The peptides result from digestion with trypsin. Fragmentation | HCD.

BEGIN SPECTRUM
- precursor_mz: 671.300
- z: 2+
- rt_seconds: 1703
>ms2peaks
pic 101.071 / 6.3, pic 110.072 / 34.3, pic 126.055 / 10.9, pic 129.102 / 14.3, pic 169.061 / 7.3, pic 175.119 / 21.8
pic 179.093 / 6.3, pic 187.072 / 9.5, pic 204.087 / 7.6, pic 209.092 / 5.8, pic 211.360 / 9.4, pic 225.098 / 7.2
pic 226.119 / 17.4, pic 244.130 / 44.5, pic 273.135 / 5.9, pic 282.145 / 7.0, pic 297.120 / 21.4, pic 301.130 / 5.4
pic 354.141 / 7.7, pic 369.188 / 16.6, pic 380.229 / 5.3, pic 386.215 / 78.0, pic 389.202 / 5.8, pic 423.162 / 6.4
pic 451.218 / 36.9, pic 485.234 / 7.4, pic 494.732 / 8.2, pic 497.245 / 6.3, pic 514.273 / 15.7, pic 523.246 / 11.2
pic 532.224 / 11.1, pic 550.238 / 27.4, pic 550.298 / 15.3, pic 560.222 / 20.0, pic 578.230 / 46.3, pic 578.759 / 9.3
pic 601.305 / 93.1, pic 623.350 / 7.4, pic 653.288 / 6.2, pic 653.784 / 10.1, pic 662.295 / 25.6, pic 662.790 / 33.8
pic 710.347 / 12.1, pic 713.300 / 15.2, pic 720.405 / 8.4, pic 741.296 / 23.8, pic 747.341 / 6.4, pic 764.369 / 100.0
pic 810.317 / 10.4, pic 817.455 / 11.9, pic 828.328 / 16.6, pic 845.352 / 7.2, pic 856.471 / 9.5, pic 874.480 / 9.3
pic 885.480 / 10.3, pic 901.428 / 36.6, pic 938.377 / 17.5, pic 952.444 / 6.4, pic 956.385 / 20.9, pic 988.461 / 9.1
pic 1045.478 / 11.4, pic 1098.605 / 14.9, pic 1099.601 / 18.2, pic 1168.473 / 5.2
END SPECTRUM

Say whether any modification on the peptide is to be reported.
Yes, the peptide carries cyclisation to pyroglutamate on the N-terminus.

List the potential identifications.
[Gln->pyro-Glu]-QGQGSHYSQPNR, probability 0.99

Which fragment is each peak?
m/z 764.369: y6+
m/z 601.305: y5+
m/z 386.215: y3+
m/z 578.230: b6+
m/z 451.218: y7++
m/z 901.428: y7+
m/z 110.072: imm. H
m/z 662.790: prec-NH3++
m/z 550.238: a6+
m/z 662.295: prec-H2O++
m/z 741.296: b7+
m/z 175.119: y1+
m/z 297.120: b3+
m/z 956.385: b9+
m/z 560.222: b6-H2O+
m/z 938.377: b9-H2O+
m/z 226.119: internal QP
m/z 828.328: b8+
m/z 369.188: y3-NH3+
m/z 514.273: y4+
m/z 713.300: a7+
m/z 1045.478: y9+
m/z 523.246: y9++
m/z 810.317: b8-H2O+
m/z 578.759: y10-NH3++
m/z 988.461: y8+
m/z 494.732: y8++
m/z 354.141: b4+
m/z 169.061: b2+
m/z 225.098: internal SH
m/z 747.341: y6-NH3+
m/z 423.162: b5-H2O+
m/z 101.071: imm. Q
m/z 497.245: y4-NH3+
m/z 273.135: internal HY-CO
m/z 301.130: internal HY

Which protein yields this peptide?
Repetin (RPTN, Q6XPR3), residues 361 to 372.

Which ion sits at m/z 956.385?
m/z 956.385 = b9+; the first 9 residues (QGQGSHYSQ), charge 1+.

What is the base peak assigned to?
The ion observed at m/z 764.369 is y6+. It represents the last 6 residues (YSQPNR), charge 1+.

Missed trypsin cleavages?
The peptide contains none.